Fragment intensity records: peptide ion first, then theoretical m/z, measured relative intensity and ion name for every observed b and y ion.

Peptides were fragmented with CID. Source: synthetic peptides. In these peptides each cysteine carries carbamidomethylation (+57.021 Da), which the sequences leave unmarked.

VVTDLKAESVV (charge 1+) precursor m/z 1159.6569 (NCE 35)
415.2187 1 b4
433.2293 1 y4
504.2664 1 y5
528.3028 6 b5
632.3614 4 y6
656.3978 5 b6
727.4349 14 b7
745.4454 8 y7
856.4775 28 b8
860.4724 1 y8
943.5095 20 b9
961.5201 3 y9
1042.5779 100 b10
1060.5885 2 y10

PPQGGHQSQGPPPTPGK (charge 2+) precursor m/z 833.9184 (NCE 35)
301.1870 51 y3
323.1714 7 b3
380.1928 4 b4
395.1855 5 b8^2+
402.2347 4 y4
437.2143 2 b5
483.2562 1 y10^2+
499.2875 7 y5
536.2520 11 b11^2+
547.2855 4 y11^2+
574.2732 23 b6
584.7783 14 b12^2+
596.3402 35 y6
633.3047 5 b13^2+
644.3256 4 y13^2+
683.8286 19 b14^2+
693.3930 63 y7
702.3318 24 b7
732.3549 10 b15^2+
736.8657 9 y15^2+
750.4145 42 y8
760.8657 10 b16^2+
785.3920 100 y16^2+
789.3638 20 b8
878.4730 6 y9
917.4224 32 b9
965.5051 30 y10
974.4438 68 b10
1071.4966 39 b11
1093.5636 23 y11
1168.5494 13 b12
1230.6226 6 y12
1265.6022 4 b13
1287.6440 6 y13
1344.6655 21 y14
1366.6498 83 b14
1472.7241 4 y15
1569.7769 1 y16

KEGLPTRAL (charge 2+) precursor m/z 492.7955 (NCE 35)
203.1390 2 y2
258.1448 15 b2
263.1552 1 b5^2+
279.1739 2 y5^2+
315.1663 1 b3
359.2401 3 y3
364.2267 1 y7^2+
391.7296 7 b7^2+
427.2481 100 b8^2+
428.2504 32 b4
460.2878 5 y4
525.3031 2 b5
557.3406 100 y5
626.3508 2 b6
670.4246 4 y6
727.4461 55 y7
782.4519 1 b7
853.4890 14 b8
856.4887 55 y8

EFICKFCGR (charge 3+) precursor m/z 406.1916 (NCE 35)
175.1190 1 y1
196.5892 1 y3^2+
232.1404 3 y2
270.1234 4 y4^2+
277.1183 1 b2
334.1709 60 y5^2+
339.6676 1 b5^2+
390.2024 9 b3
392.1711 8 y3
413.2018 1 b6^2+
414.1862 100 y6^2+
470.7282 15 y7^2+
493.2172 1 b7^2+
521.7279 1 b8^2+
539.2395 3 y4
544.2625 1 y8^2+
550.2330 1 b4
667.3344 1 y5
678.3279 1 b5
825.3964 1 b6
827.3651 1 y6
940.4492 1 y7

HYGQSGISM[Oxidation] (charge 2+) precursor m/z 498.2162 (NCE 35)
166.0532 16 y1
243.6084 1 b4^2+
253.0853 64 y2
287.1244 1 b5^2+
301.1295 1 b2
315.6352 1 b6^2+
358.1510 1 b3
366.1693 4 y3
372.1772 1 b7^2+
415.6932 4 b8^2+
423.1908 6 y4
486.2096 13 b4
510.2228 9 y5
573.2416 5 b5
630.2631 4 b6
638.2814 1 y6
695.3029 2 y7
743.3471 100 b7
830.3792 34 b8
858.3662 1 y8

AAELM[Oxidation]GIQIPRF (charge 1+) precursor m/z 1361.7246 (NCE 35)
419.2401 6 y3
532.2436 9 b5
532.3242 9 y4
660.3828 4 y5
702.3491 3 b7
773.4669 5 y6
830.4077 25 b8
830.4883 25 y7
943.4918 20 b9
977.5237 4 y8
1090.6078 100 y9
1196.6456 39 b11
1219.6504 6 y10
1290.6875 6 y11

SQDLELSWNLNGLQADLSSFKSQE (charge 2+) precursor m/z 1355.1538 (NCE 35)
491.2460 51 y4
638.3144 12 y5
686.3356 7 b6
725.3464 94 y6
812.3785 66 y7
925.4625 75 y8
959.4469 69 b8
968.9736 35 y17^2+
1040.4895 62 y9
1069.0316 22 y19^2+
1073.4899 25 b9
1111.5266 100 y10
1133.5530 11 y20^2+
1186.5739 37 b10
1190.0950 14 y21^2+
1217.5979 17 b22^2+
1239.5852 49 y11
1247.6084 46 y22^2+
1281.6272 24 b23^2+
1300.6168 69 b11
1311.6377 89 y23^2+
1409.6907 63 y13
1470.7223 8 b13
1523.7336 53 y14
1598.7809 6 b14
1636.8177 45 y15
1669.8180 26 b15
1750.8606 86 y16
1784.8450 17 b16
1897.9291 10 b17
1936.9399 95 y17

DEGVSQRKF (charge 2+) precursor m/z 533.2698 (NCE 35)
166.0863 1 y1
245.0768 9 b2
289.6741 1 y4^2+
294.1812 3 y2
302.0983 17 b3
333.1901 5 y5^2+
382.7243 6 y6^2+
401.1667 6 b4
411.2350 62 y7^2+
450.2823 11 y3
450.7303 11 b8^2+
475.7563 100 y8^2+
488.1987 3 b5
578.3409 6 y4
616.2573 1 b6
665.3729 47 y5
764.4413 3 y6
772.3584 4 b7
821.4628 9 y7
900.4534 2 b8
950.5054 1 y8

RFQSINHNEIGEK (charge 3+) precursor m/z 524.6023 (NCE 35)
147.1128 1 y1
167.0921 1 y3^2+
216.6213 1 b3^2+
260.1373 1 b4^2+
276.1554 1 y2
288.1554 1 y5^2+
304.1768 1 b2
316.6794 1 b5^2+
333.1768 6 y3
345.1768 1 y6^2+
373.7008 1 b6^2+
413.7063 17 y7^2+
432.2354 3 b3
442.2303 11 b7^2+
446.2609 13 y4
470.7278 7 y8^2+
499.2518 11 b8^2+
519.2674 100 b4
563.7731 22 b9^2+
570.7858 1 y10^2+
575.3035 6 y5
620.3151 11 b10^2+
632.3515 12 b5
648.8258 8 b11^2+
689.3464 21 y6
708.3493 2 y12^2+
713.3471 33 b12^2+
746.3944 17 b6
826.4053 8 y7
883.4533 2 b7
940.4483 6 y8
997.4962 1 b8
1053.5323 1 y9
1126.5388 1 b9
1140.5643 1 y10
1268.6229 1 y11

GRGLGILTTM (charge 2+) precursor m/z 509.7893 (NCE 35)
150.0583 8 y1
214.1299 2 b2
221.1321 1 b5^2+
251.1060 69 y2
271.1513 1 b3
334.2161 14 b7^2+
352.1537 38 y3
384.2354 17 b4
384.7400 17 b8^2+
435.2638 54 b9^2+
441.2568 2 b5
465.2377 57 y4
481.2786 1 y9^2+
554.3409 88 b6
578.3218 1 y5
635.3433 6 y6
667.4250 79 b7
748.4274 1 y7
768.4727 100 b8
805.4488 3 y8
869.5203 41 b9

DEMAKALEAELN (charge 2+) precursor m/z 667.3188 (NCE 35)
245.0768 7 b2
246.1448 26 y2
375.1874 15 y3
376.1173 11 b3
380.1889 1 b7^2+
444.2453 1 y8^2+
444.7102 1 b8^2+
446.2245 44 y4
447.1544 26 b4
479.7638 1 y9^2+
480.2288 3 b9^2+
544.7501 58 b10^2+
545.2841 58 y10^2+
575.2494 69 b5
575.2672 69 y5
601.2921 86 b11^2+
609.8054 3 y11^2+
646.2865 12 b6
688.3512 12 y6
759.3705 100 b7
759.3883 100 y7
887.4833 14 y8
888.4131 95 b8
958.5204 13 y9
959.4503 55 b9
1088.4928 95 b10
1089.5609 47 y10
1201.5769 46 b11

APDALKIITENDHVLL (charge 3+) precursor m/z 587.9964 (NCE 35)
169.0972 1 b2
241.1603 1 y4^2+
245.1860 9 y2
284.1241 5 b3
298.6738 1 y5^2+
344.2544 1 y3
355.1612 6 b4
355.2158 6 b7^2+
411.7578 4 b8^2+
420.2165 1 y7^2+
462.2816 2 b9^2+
468.2453 7 b5
470.7404 5 y8^2+
481.3133 2 y4
526.8030 6 b10^2+
527.2824 6 y9^2+
596.3402 3 y5
641.3379 1 b12^2+
647.8719 8 y11^2+
704.4139 16 y12^2+
709.4243 26 b7
709.8674 26 b13^2+
710.3832 30 y6
739.9325 9 y13^2+
759.4016 75 b14^2+
797.4460 78 y14^2+
815.9436 100 b15^2+
822.5084 7 b8
839.4258 7 y7
845.9724 5 y15^2+
923.5560 2 b9
940.4734 14 y8
1052.5986 1 b10
1053.5575 2 y9
1166.6416 1 y10
1281.6685 1 b12

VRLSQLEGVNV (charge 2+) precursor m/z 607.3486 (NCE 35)
232.1292 38 y2
256.1768 4 b2
292.6794 1 b5^2+
331.1976 2 y3
349.2214 1 b6^2+
369.2609 3 b3
388.2191 13 y4
442.2534 8 b8^2+
456.2929 4 b4
491.7876 29 b9^2+
517.2617 16 y5
548.8091 83 b10^2+
557.8144 9 y10^2+
584.3515 32 b5
630.3457 8 y6
697.4355 21 b6
758.4043 2 y7
826.4781 46 b7
845.4363 2 y8
883.4996 13 b8
958.5204 5 y9
982.5680 100 b9
1096.6110 2 b10
1114.6215 1 y10